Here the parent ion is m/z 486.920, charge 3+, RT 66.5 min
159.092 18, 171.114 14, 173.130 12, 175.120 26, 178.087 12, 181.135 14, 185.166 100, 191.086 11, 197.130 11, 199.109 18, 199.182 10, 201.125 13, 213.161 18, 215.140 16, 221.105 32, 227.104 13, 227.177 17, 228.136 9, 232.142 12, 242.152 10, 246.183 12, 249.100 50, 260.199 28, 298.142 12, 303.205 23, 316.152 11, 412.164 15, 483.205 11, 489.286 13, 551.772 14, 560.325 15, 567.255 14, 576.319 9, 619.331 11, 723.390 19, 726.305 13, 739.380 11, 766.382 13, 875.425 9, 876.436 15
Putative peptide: VIGSPEH[Oxidation]YAWGVK
How sure: medium
Peak identities: y2 = 246.183; y3 = 303.205; y4 = 489.286; y5 = 560.325; y6 = 723.390; y7 = 876.436; y9++ = 551.772; b2 = 213.161; a2 = 185.166; immonium W = 159.092

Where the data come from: Sample from Bombyx mori. Sample conditions: material: whole animal; time: egg, freshly laid (white); stage: egg. Enzyme used for proteolysis: trypsin. Tandem mass spectra were obtained on Orbitrap Exploris 480 by means of HCD fragmentation.